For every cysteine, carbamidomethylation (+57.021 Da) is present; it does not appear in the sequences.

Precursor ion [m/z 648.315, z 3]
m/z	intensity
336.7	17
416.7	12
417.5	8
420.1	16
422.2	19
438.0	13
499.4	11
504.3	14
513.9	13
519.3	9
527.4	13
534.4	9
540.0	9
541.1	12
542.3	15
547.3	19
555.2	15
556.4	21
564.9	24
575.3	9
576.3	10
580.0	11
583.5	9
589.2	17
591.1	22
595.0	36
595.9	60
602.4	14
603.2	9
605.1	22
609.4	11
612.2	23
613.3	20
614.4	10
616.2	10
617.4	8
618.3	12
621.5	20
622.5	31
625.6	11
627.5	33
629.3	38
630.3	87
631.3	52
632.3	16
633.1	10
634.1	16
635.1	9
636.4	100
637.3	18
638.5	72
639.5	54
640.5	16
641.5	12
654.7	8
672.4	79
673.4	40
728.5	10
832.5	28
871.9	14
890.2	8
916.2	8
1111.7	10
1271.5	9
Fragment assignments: 504.3 [y5] | 575.3 [y6 +A] | 672.4 [y7 +P] | 336.7 [y7(2+)] | 832.5 [y8 +C] | 728.5 [y15(2+)] | 871.9 [y18(2+) +SIS] | 1111.7 [b12] | 556.4 [b12(2+)] | 1271.5 [b13 +C] | 636.4 [b13(2+)] | 527.4 [b6-H2O] | 627.5 [b13-H2O(2+)] | 673.4 [y7 M+1]
Suggested sequence: ISSISGHTADAACPAGATQK
Assignment confidence: very likely
Mods: only the fixed ones; Matched intensity: 29%; Bonds covered: 6 of 19; Protein match: Phosphodiesterase (LINF_150022900, A0A6L0WV57); Observed mass: 1941.923 Da

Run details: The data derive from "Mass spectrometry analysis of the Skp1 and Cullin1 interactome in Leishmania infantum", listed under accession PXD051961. The sample comes from Leishmania infantum. Sample details: material: promastigote cells; genotype: parental Cas9 T7 (untagged control); treatment: anti-myc pull-down, no bait (control); extract: anti-myc immunoprecipitate, on-bead tryptic digest. Peptides were produced with trypsin as the protease. Which instrument and fragmentation? LTQ Orbitrap Velos and CID. Fragment tolerance: 0.5 m/z.